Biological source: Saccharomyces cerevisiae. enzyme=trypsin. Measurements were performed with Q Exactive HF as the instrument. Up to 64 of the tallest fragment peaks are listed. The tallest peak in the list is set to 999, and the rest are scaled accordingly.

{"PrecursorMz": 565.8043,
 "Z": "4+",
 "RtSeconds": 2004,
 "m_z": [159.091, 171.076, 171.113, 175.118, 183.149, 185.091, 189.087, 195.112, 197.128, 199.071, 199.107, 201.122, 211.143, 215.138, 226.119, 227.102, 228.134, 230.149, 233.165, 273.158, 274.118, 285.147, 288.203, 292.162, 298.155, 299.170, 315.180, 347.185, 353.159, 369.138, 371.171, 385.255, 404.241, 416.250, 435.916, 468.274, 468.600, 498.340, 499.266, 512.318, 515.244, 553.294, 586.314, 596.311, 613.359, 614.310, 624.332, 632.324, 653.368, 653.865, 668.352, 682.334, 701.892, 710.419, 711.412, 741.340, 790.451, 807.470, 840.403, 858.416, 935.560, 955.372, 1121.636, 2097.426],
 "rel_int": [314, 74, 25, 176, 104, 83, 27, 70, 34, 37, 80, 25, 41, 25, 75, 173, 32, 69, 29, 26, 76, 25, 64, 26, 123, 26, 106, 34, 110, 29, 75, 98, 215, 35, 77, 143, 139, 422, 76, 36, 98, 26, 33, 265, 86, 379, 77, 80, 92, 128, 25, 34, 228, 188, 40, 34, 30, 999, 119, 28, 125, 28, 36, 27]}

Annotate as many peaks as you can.
y1 +R: 175.118
y2 +I: 288.203
y3 +P: 385.255
y4 +L: 498.340
y5 +D: 613.359
y6 +P: 710.419
y7 +P: 807.470
y7(2+): 404.241
y8 +K: 935.560
y9 +W: 1121.636
y11(2+) +PS: 653.368
y11(3+): 435.916
y12(2+) +P: 701.892
b6: 632.324
b8 +PE: 858.416
y7-NH3: 790.451
b2-H2O: 199.071
b5-H2O: 515.244
b6-H2O: 614.310
b8-H2O: 840.403
a2: 189.087
int. LP-CO: 183.149
int. PS: 185.091
int. PP: 195.112
int. VP: 197.128
int. PE-CO: 199.107
int. LP: 211.143
int. PE: 227.102
int. TK: 230.149
int. SW: 274.118
int. WK: 315.180
int. PSW-H2O: 353.159
int. PSW: 371.171
int. STKV: 416.250
int. PSWK: 499.266
imm. W: 159.091
y11(2+) iso1: 653.865

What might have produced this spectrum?
* ESSTKVPEPPSWKPPDLPIR, 99%